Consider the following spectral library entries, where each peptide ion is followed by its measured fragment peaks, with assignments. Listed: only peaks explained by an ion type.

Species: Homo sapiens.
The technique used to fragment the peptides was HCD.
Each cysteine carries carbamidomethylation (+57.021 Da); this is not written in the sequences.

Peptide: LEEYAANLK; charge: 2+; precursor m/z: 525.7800
937.467 0.130 y8+
919.458 0.052 y8-H2O+
808.424 0.432 y7+
790.411 0.151 y7-H2O+
679.380 0.336 y6+
516.317 0.329 y5+
445.278 0.256 y4+
428.254 0.053 y4-NH3+
420.190 0.034 internal YAAN
374.242 0.179 y3+
372.180 0.046 b3+
370.211 0.050 internal AANL
364.153 0.026 internal EYA
357.215 0.124 y3-NH3+
346.142 0.103 internal EYA-H2O
299.172 0.027 internal ANL
293.115 0.031 internal EY
265.120 0.030 internal EY-CO
260.198 0.103 y2+
259.094 0.041 internal EE
257.126 0.127 internal AAN
243.135 0.510 b2+
241.083 0.051 internal EE-H2O
235.110 0.044 internal YA
215.140 1.000 a2+
186.088 0.051 internal AN
158.093 0.039 internal AN-CO
147.114 0.060 y1+
136.076 0.125 imm(Y)
130.087 0.032 y1-NH3+
129.103 0.060 y1-H2O+
Match probability: 99%

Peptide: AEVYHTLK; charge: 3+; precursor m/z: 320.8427
661.366 0.229 y5+
643.355 0.091 y5-H2O+
515.261 0.060 internal YHTL
498.305 0.282 y4+
480.293 0.325 y4-H2O+
402.177 0.235 internal YHT
400.198 0.068 internal VYH
384.166 0.212 internal YHT-H2O
361.244 0.379 y3+
352.198 0.154 internal HTL
343.234 0.058 y3-H2O+
334.187 0.067 internal HTL-H2O
331.186 0.106 y5++
301.129 0.552 internal YH
273.135 0.109 internal YH-CO
260.197 0.111 y2+
249.656 0.113 y4++
240.650 0.091 y4-H2O++
239.114 0.474 internal HT
221.103 0.098 internal HT-H2O
215.139 0.042 internal TL
201.087 0.229 b2+
187.144 0.149 internal TL-CO
173.092 0.625 a2+
147.113 0.427 y1+
136.076 1.000 imm(Y)
130.086 0.438 y1-NH3+
129.102 0.401 y1-H2O+
110.072 0.482 imm(H)
Match probability: 99%